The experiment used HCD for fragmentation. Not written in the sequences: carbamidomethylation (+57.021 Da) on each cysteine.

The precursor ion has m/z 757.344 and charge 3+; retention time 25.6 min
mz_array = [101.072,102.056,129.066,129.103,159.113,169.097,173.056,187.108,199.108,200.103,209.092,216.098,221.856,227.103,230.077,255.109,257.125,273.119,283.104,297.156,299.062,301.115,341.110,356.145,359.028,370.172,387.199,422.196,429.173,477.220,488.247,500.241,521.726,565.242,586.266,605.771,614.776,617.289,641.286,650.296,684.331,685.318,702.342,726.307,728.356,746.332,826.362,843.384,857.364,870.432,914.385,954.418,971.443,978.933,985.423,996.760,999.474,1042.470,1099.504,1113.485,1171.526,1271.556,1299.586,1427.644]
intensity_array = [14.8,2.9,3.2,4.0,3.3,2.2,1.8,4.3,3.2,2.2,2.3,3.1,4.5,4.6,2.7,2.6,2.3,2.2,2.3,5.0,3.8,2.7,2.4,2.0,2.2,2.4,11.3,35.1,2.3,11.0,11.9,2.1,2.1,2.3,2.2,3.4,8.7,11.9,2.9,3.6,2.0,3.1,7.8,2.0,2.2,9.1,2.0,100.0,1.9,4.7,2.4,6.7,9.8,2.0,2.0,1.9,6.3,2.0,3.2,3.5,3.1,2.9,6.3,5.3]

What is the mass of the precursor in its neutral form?
Multiplying (m/z − 1.00728) by 3 gives a neutral mass of 2269.010 Da.

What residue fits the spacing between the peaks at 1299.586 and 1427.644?
The distance between the peaks is 128.058, which fits the residue mass of glutamine (Q), 128.059.

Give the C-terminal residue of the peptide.
Aspartate (D)

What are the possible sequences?
VSQGSKDPAEGDGAQPEETPRD [0.99]

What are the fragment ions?
101.072 imm. Q, 102.056 imm. E, 129.066 internal GA, 159.113 a2, 169.097 b2-H2O, 173.056 internal GD, 187.108 b2, 199.108 internal TP, 200.103 internal AQ, 209.092 internal PE-H2O, 216.098 internal SQ, 227.103 internal PE, 230.077 internal GDG, 257.125 internal GAQ, 273.119 y2-NH3, 297.156 b3-H2O, 301.115 internal GDGA, 356.145 internal PEE, 370.172 y3-NH3, 387.199 y3, 422.196 y7(2+), 477.220 y8-H2O(2+), 488.247 y4, 500.241 b10(2+), 586.266 b12(2+), 605.771 b13-H2O(2+), 614.776 b13(2+), 617.289 y5, 641.286 b14-H2O(2+), 650.296 b14(2+), 684.331 b7-H2O, 685.318 b7-NH3, 702.342 b7, 746.332 y6, 826.362 y7-NH3, 843.384 y7, 870.432 b9, 954.418 y8-NH3, 971.443 y8, 999.474 b10, 1099.504 y10, 1171.526 b12, 1271.556 y12, 1299.586 b14, 1427.644 b15

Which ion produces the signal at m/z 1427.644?
The ion at m/z 1427.644 is b15, corresponding to the first 15 residues (VSQGSKDPAEGDGAQ), charge 1+.

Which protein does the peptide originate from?
Neutral alpha-glucosidase AB (GANAB, Q14697), residues 186 to 207.

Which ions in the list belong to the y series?
y3, y4, y5, y6, y7, y8, y10 and y12.